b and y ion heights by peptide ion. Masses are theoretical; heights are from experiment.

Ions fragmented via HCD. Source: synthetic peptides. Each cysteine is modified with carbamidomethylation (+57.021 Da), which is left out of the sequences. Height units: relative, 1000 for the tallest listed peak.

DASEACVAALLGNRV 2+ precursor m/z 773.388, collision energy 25
187.071 [90] b2 / 274.103 [100] b3 / 274.187 [70] y2 / 388.230 [140] y3 /
403.146 [160] b4 / 445.252 [1000] y4 / 474.183 [260] b5 / 536.800 [20] y10^2+ /
558.336 [650] y5 / 572.319 [20] y11^2+ / 634.214 [190] b6 / 636.840 [30] y12^2+ /
671.420 [440] y6 / 680.356 [60] y13^2+ / 714.849 [120] b14^2+ / 733.282 [220] b7 /
742.457 [590] y7 / 804.319 [200] b8 / 813.494 [970] y8 / 875.356 [250] b9 /
912.562 [390] y9 / 988.440 [250] b10 / 1072.593 [520] y10 / 1101.525 [140] b11 /
1143.630 [350] y11 / 1158.546 [30] b12 / 1272.673 [50] y12 / 1359.705 [20] y13

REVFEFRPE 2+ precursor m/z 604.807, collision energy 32
245.113 [630] y2 / 286.151 [80] b2 / 385.219 [60] b3 / 482.754 [1000] b7^2+ /
531.280 [110] b8^2+ / 532.288 [200] b4 / 548.283 [550] y4 / 661.330 [770] b5 /
677.325 [80] y5 / 808.399 [200] b6 / 824.394 [150] y6 / 923.462 [280] y7 /
1052.505 [230] y8

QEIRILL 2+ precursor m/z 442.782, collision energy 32
132.102 [553] y1 / 245.186 [234] y2 / 258.108 [85] b2 / 264.150 [64] b4^2+ /
320.692 [85] b5^2+ / 377.235 [830] b6^2+ / 514.371 [575] y4 / 527.294 [192] b4 /
627.455 [1000] y5 / 640.378 [149] b5 / 753.462 [128] b6 / 756.498 [362] y6

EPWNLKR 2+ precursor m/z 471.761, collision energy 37
175.119 [900] y1 / 227.103 [20] b2 / 265.674 [40] y4^2+ / 303.214 [460] y2 /
358.714 [80] y5^2+ / 407.240 [160] y6^2+ / 416.298 [540] y3 / 530.341 [1000] y4 /
716.420 [890] y5 / 768.404 [10] b6 / 813.473 [40] y6

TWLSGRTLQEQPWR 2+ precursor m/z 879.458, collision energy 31
175.119 [1000] y1 / 288.134 [1000] b2 / 586.310 [1000] y4 / 1172.606 [1000] b10 /
1300.664 [500] b11

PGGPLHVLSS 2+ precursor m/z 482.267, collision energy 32
106.050 [40] y1 / 155.081 [90] b2 / 193.082 [160] y2 / 212.103 [60] b3 /
280.153 [1000] b6^2+ / 306.166 [30] y3 / 329.687 [560] b7^2+ / 386.229 [100] b8^2+ /
405.234 [30] y4 / 422.240 [200] b5 / 429.745 [40] b9^2+ / 542.293 [60] y5 /
559.299 [500] b6 / 658.367 [200] b7 / 771.451 [70] b8 / 809.452 [30] y8 /
866.473 [150] y9

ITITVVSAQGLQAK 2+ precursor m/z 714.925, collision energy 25
147.113 [30] y1 / 215.139 [190] b2 / 218.150 [80] y2 / 328.223 [20] b3 /
346.208 [90] y3 / 429.271 [150] b4 / 459.293 [40] y4 / 500.793 [10] y10^2+ /
516.314 [180] y5 / 528.339 [130] b5 / 551.317 [30] y11^2+ / 607.859 [60] y12^2+ /
627.408 [50] b6 / 644.373 [140] y6 / 714.440 [20] b7 / 715.410 [260] y7 /
802.442 [680] y8 / 901.510 [1000] y9 / 913.535 [10] b9 / 970.557 [20] b10 /
1000.579 [280] y10 / 1083.641 [20] b11 / 1101.626 [380] y11 / 1214.710 [120] y12 /
1315.758 [20] y13

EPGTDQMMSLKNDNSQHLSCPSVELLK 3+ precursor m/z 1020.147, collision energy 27
147.113 [323] y1 / 227.103 [32] b2 / 260.197 [387] y2 / 373.281 [290] y3 /
502.324 [226] y4 / 601.392 [65] y5 / 628.257 [32] b6 / 641.845 [355] y11^2+ /
688.424 [32] y6 / 705.874 [65] y12^2+ / 749.390 [97] y13^2+ / 759.298 [97] b7 /
785.477 [484] y7 / 806.412 [258] y14^2+ / 863.925 [129] y15^2+ / 920.947 [355] y16^2+ /
945.507 [97] y8 / 957.409 [97] b17^2+ / 984.994 [355] y17^2+ / 1032.539 [1000] y9 /
1041.536 [194] y18^2+ / 1085.052 [613] y19^2+ / 1145.623 [516] y10 / 1150.572 [548] y20^2+ /
1216.093 [355] y21^2+ / 1279.059 [32] b23^2+ / 1280.122 [161] y22^2+ / 1282.682 [258] y11 /
1337.635 [161] y23^2+ / 1343.581 [97] b24^2+ / 1388.159 [32] y24^2+ / 1400.123 [97] b25^2+ /
1416.670 [129] y25^2+ / 1447.619 [129] b13 / 1456.665 [65] b26^2+

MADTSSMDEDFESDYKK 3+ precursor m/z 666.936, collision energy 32
147.113 [780] y1 / 203.085 [760] b2 / 275.208 [320] y2 / 318.112 [560] b3 /
419.159 [180] b4 / 438.271 [440] y3 / 516.238 [100] y8^2+ / 553.298 [320] y4 /
638.272 [180] y10^2+ / 640.330 [1000] y5 / 703.793 [400] y11^2+ / 747.309 [600] y12^2+ /
769.373 [960] y6 / 790.825 [860] y13^2+ / 841.349 [560] y14^2+ / 898.862 [720] y15^2+ /
916.441 [760] y7 / 934.381 [580] y16^2+ / 1031.468 [700] y8 / 1160.511 [560] y9 /
1275.538 [960] y10 / 1406.578 [380] y11 / 1493.610 [140] y12

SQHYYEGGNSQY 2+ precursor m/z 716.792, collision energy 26
182.081 [230] y1 / 216.098 [390] b2 / 310.140 [280] y2 / 353.157 [270] b3 /
397.172 [130] y3 / 433.177 [10] b7^2+ / 461.688 [30] b8^2+ / 511.215 [20] y4 /
516.220 [400] b4 / 518.710 [360] b9^2+ / 562.226 [1000] b10^2+ / 568.236 [10] y5 /
609.247 [110] y10^2+ / 625.258 [80] y6 / 626.255 [240] b11^2+ / 679.283 [410] b5 /
754.300 [60] y7 / 808.326 [580] b6 / 865.348 [190] b7 / 917.364 [20] y8 /
922.369 [300] b8 / 1036.412 [500] b9 / 1080.427 [10] y9 / 1123.444 [360] b10 /
1217.486 [30] y10 / 1251.503 [120] b11

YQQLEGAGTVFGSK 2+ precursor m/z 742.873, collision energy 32
147.113 [70] y1 / 234.145 [80] y2 / 291.166 [260] y3 / 292.129 [1000] b2 /
420.188 [450] b3 / 438.235 [530] y4 / 533.272 [90] b4 / 537.303 [160] y5 /
638.351 [90] y6 / 661.341 [10] y13^2+ / 662.314 [50] b5 / 695.372 [410] y7 /
719.336 [10] b6 / 766.409 [170] y8 / 790.373 [20] b7 / 823.431 [810] y9 /
952.473 [680] y10 / 1065.557 [490] y11 / 1193.616 [340] y12

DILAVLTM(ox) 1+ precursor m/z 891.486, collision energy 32
166.053 [210] y1 / 229.118 [210] b2 / 267.101 [350] y2 / 342.202 [610] b3 /
380.185 [150] y3 / 413.239 [1000] b4 / 479.253 [50] y4 / 512.308 [340] b5 /
550.291 [20] y5 / 625.392 [30] b6 / 726.440 [20] b7

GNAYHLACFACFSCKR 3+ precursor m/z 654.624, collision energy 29
172.072 [410] b2 / 175.119 [260] y1 / 243.109 [470] b3 / 275.642 [70] y4^2+ /
303.214 [70] y2 / 349.176 [140] y5^2+ / 364.180 [30] b7^2+ / 406.172 [20] b4 /
429.191 [340] y6^2+ / 444.195 [90] b8^2+ / 463.245 [150] y3 / 464.710 [170] y7^2+ /
517.729 [130] b9^2+ / 538.244 [110] y8^2+ / 543.231 [210] b5 / 550.277 [640] y4 /
553.248 [90] b10^2+ / 618.260 [210] y9^2+ / 653.778 [450] y10^2+ / 656.315 [180] b6 /
697.345 [810] y5 / 710.320 [610] y11^2+ / 727.352 [230] b7 / 778.850 [730] y12^2+ /
857.376 [1000] y6 / 860.381 [260] y13^2+ / 887.383 [360] b8 / 895.900 [200] y14^2+ /
928.413 [480] y7 / 1034.451 [200] b9 / 1075.481 [150] y8 / 1105.488 [210] b10 /
1235.512 [60] y9 / 1265.519 [60] b11 / 1306.549 [120] y10 / 1419.633 [40] y11